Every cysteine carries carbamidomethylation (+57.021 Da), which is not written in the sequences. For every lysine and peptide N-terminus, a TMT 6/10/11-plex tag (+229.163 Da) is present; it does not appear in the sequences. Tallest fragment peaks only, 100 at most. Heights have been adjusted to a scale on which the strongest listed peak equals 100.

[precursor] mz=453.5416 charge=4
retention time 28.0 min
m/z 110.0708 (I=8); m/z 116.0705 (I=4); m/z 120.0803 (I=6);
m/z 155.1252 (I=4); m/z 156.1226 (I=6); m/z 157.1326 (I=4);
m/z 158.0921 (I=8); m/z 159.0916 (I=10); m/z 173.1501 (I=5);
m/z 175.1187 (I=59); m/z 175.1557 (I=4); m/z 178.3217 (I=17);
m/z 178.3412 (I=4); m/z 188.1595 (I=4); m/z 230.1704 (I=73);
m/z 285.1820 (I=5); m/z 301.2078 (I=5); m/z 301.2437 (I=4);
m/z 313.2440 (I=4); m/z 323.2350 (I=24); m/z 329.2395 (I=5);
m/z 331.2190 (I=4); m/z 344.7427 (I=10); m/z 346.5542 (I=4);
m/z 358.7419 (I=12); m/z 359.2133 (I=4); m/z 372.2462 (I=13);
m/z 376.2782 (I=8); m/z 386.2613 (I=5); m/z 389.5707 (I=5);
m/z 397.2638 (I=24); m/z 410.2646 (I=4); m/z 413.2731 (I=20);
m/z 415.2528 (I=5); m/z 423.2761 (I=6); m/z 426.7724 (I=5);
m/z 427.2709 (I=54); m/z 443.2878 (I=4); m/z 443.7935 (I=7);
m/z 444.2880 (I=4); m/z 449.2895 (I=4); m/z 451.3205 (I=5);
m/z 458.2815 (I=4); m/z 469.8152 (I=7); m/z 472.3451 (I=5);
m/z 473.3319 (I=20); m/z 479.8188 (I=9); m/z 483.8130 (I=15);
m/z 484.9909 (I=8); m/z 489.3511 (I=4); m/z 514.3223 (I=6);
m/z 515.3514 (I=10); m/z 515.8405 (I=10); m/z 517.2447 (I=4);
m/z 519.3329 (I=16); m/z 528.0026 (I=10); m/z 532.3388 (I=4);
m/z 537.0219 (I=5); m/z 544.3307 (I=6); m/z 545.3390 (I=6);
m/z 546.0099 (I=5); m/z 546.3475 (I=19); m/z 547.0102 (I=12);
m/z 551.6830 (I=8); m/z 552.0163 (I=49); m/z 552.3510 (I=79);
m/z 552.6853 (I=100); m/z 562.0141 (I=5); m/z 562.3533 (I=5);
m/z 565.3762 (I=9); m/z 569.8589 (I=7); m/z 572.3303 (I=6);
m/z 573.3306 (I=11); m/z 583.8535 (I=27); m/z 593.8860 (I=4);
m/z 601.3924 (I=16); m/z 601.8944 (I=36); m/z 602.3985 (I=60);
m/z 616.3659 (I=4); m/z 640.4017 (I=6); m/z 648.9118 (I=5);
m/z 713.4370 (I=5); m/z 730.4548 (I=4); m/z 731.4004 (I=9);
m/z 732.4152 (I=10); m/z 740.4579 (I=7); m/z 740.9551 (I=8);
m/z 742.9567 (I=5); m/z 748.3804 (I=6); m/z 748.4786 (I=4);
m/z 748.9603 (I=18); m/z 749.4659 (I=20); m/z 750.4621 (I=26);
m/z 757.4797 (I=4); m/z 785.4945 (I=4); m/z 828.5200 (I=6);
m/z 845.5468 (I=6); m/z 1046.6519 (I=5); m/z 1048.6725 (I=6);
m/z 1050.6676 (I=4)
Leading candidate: EKHLAEIKR
Assignment confidence: 0.99
Modified residues: only the fixed ones | Elemental formula: C73[13C]12H146N19[15N]3O20 | Precursor error: -1.3 ppm | Bond coverage: 8 of 8 | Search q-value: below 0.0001 | Precursor neutral mass: 1810.137 Da | Residues whose order the peaks leave open: none
Assignments: [(175.1187, "y1"), (323.2350, "y3++"), (845.5468, "y5"), (423.2761, "y5++"), (479.8188, "y6++"), (484.9909, "y8+++"), (359.2133, "b1"), (358.7419, "b2++"), (427.2709, "b3++"), (285.1820, "b3+++"), (483.8130, "b4++"), (519.3329, "b5++"), (346.5542, "b5+++"), (583.8535, "b6++"), (389.5707, "b6+++"), (640.4017, "b7++"), (546.3475, "b8+++"), (158.0921, "y1-NH3"), (515.3514, "y2-NH3"), (757.4797, "y4-NH3"), (828.5200, "y5-NH3"), (331.2190, "a1"), (449.2895, "prec-NH3++++"), (110.0708, "H immonium"), (230.1704, "whole tag")]

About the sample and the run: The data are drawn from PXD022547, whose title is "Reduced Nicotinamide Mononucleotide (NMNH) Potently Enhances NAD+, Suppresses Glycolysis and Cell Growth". The origin of the sample is Homo sapiens. Proteolysis: trypsin. The mass spectrometer used was Orbitrap Fusion Lumos, with HCD as the fragmentation method.